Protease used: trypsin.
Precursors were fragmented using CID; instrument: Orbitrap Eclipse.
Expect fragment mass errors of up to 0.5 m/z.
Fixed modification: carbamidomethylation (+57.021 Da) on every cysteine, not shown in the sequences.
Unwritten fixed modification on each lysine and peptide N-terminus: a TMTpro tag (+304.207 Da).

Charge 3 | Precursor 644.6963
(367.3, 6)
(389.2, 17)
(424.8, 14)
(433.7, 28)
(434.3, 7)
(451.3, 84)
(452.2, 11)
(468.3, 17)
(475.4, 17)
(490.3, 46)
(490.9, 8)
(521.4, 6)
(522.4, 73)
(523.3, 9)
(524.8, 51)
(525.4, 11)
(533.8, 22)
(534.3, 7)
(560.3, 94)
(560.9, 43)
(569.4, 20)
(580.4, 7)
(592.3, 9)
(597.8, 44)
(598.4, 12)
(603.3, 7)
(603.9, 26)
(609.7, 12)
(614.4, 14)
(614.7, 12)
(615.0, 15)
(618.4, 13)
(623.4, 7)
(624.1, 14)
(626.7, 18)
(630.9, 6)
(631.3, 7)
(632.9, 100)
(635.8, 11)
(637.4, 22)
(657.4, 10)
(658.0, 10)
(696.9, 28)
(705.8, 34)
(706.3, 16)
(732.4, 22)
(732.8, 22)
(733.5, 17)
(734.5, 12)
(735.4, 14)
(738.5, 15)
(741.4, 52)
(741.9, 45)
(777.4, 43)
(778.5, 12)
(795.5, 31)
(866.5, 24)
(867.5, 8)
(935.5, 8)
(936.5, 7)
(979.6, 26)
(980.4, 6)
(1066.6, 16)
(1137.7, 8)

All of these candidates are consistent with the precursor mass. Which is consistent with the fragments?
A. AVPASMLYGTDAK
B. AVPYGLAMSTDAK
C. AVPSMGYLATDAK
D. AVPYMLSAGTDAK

D fits best. Matched b and y ion counts: 8 for A, 7 for B, 6 for C and 14 for D.

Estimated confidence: firm, 99%
Annotated peaks: {"451.3": "y1", "452.2": "y1 iso1", "475.4": "b2", "490.3": "b6^2", "522.4": "y2", "523.3": "y2 iso1", "524.8": "b7-H2O^2 or y8-H2O^2", "533.8": "b7^2 or y8^2", "560.3": "b8-H2O^2", "569.4": "b8^2", "597.8": "b9^2", "637.4": "y3", "696.9": "b11-H2O^2", "705.8": "b11^2", "732.4": "b12-H2O^2", "735.4": "b4", "738.5": "y4", "741.4": "b12^2", "777.4": "y5-H2O", "795.5": "y5", "866.5": "b5 or y6", "935.5": "y7-H2O", "979.6": "b6", "980.4": "b6 iso1", "1066.6": "y8 or b7", "1137.7": "b8"}